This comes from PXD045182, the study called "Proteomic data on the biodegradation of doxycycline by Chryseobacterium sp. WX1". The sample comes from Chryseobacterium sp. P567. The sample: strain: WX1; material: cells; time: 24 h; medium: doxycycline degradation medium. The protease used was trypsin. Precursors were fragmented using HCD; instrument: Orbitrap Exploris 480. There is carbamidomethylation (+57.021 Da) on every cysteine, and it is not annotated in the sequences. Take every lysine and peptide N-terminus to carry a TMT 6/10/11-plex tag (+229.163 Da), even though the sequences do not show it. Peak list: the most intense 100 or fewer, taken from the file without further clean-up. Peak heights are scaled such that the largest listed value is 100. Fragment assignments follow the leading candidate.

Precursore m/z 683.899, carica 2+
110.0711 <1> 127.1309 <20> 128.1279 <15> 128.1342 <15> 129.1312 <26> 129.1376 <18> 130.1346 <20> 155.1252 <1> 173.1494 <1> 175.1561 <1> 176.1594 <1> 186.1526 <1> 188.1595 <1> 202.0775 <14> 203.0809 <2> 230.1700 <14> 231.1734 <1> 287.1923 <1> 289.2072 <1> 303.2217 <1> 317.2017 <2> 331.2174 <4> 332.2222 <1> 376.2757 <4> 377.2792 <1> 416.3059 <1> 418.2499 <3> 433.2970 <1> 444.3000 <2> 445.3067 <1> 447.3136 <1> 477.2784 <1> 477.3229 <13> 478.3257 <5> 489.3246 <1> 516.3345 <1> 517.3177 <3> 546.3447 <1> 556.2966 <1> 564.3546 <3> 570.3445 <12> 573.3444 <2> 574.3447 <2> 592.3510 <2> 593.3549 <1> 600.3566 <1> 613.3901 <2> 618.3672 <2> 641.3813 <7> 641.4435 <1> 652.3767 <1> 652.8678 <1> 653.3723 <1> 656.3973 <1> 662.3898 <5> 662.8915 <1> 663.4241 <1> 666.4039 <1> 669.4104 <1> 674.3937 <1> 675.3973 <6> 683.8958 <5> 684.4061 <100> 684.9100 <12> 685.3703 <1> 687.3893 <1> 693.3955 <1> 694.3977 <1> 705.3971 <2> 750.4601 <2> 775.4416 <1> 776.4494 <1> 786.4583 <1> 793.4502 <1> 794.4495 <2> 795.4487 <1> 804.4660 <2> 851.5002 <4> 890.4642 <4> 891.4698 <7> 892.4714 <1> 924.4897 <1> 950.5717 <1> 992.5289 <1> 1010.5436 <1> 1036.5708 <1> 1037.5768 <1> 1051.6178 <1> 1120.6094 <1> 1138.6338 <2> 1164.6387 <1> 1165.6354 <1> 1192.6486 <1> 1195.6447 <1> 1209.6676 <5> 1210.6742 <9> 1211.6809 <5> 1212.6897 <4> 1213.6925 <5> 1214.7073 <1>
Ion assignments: reporter ion (127.1309), reporter ion (128.1279), reporter ion (128.1342), reporter ion (129.1312), reporter ion (129.1376), reporter ion (130.1346), cleaved tag (230.1700), cleaved tag isotope (231.1734), a1 (303.2217), b1 (331.2174), b1 isotope (332.2222), y1 (376.2757), y1 isotope (377.2792), a2 (416.3059), b2 (444.3000), b2 isotope (445.3067), y2 (477.3229), y2 isotope (478.3257), b3 (573.3444), b3 isotope (574.3447), y3 (592.3510), y3 isotope (593.3549), b4 (674.3937), precursor++ (683.8958), y4 (693.3955), b5 (775.4416), y5 (794.4495), y5 isotope (795.4487), b6 (890.4642), y7 (1036.5708)
Leading candidate: TIETTN(deam)TK, high
Matched intensity: 41% | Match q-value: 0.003 | Precursor neutral mass: 1365.783 Da